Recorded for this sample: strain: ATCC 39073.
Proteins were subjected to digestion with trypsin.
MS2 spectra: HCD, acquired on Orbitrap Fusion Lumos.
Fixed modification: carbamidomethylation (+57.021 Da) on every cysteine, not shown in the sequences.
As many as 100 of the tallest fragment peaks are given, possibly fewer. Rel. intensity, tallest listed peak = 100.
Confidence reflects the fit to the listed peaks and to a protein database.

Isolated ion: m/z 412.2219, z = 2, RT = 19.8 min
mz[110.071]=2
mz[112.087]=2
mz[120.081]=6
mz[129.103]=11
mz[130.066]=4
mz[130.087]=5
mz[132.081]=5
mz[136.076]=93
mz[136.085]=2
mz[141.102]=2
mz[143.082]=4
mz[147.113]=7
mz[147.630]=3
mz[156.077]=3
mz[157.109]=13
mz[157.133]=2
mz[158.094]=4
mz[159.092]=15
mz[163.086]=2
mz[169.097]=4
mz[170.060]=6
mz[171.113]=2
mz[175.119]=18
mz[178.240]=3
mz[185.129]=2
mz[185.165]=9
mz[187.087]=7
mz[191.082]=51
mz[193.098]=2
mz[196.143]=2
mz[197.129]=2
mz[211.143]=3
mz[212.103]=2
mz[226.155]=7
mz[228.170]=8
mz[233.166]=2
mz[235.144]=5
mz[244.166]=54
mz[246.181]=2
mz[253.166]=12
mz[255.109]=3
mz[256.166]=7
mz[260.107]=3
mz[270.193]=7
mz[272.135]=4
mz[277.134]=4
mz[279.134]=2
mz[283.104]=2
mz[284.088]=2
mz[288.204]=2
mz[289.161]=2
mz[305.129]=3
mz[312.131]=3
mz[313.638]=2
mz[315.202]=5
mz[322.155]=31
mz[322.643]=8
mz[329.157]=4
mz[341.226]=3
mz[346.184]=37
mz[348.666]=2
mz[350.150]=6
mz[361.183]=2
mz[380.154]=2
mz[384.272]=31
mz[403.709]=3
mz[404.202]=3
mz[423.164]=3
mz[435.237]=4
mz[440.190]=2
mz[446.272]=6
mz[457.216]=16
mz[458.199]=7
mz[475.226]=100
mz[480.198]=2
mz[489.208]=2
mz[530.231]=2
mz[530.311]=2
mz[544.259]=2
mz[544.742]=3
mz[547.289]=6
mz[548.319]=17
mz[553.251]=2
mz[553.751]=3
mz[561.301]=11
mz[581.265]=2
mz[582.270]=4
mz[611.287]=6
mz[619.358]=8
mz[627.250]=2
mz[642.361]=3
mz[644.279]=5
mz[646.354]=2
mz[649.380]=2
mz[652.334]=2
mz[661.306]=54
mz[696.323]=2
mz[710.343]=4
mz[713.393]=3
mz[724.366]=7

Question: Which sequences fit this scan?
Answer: IVGYM(ox)PK
Certainty: highly likely

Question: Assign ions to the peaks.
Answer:
147.113 → y1
244.166 → y2
611.287 → y5
710.343 → y6
129.103 → y1-H2O
130.087 → y1-NH3
226.155 → y2-H2O
547.289 → y5-CH4SO
646.354 → y6-CH4SO
185.165 → a2
403.709 → precursor-NH3++
136.076 → immonium Y

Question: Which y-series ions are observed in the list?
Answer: y1, y2, y5 and y6.